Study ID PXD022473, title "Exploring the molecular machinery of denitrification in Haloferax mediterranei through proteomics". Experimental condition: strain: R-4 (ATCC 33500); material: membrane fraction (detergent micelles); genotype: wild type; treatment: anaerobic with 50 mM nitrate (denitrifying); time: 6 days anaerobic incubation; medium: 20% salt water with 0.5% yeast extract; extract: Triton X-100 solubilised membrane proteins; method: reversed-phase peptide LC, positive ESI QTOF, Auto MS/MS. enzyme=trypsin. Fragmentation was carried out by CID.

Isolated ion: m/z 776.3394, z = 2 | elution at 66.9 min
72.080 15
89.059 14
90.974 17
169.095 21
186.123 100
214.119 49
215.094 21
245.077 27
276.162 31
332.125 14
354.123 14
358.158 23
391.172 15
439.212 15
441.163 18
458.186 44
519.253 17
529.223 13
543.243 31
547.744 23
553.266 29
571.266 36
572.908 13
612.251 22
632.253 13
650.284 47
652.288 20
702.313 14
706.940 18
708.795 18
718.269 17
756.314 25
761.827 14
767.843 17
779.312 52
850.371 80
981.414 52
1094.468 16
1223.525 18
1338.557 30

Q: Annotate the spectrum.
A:
y2 276.162
y4 519.253
y5 650.284
y7 850.371
y8 981.414
y9^2+ 547.744
y10 1223.525
y11 1338.557
b2 214.119
b4 458.186
b5 571.266
b6 702.313
b4-NH3 441.163
b5-H2O 553.266
b7-NH3 756.314
a2 186.123
parent-NH3^2+ 767.843
int. DE 245.077
int. MAE 332.125
int. DEL 358.158
imm V 72.080

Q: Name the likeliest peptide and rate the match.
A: NVDELMAEMQDTR, confident

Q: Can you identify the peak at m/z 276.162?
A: Ion: y2. m/z: 276.162. Corresponds to the last 2 residues (TR), charge 1+.

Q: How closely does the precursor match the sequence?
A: Against the calculated m/z of 776.3425, the error is -4.0 ppm.

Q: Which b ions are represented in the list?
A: b2, b4, b5 and b6.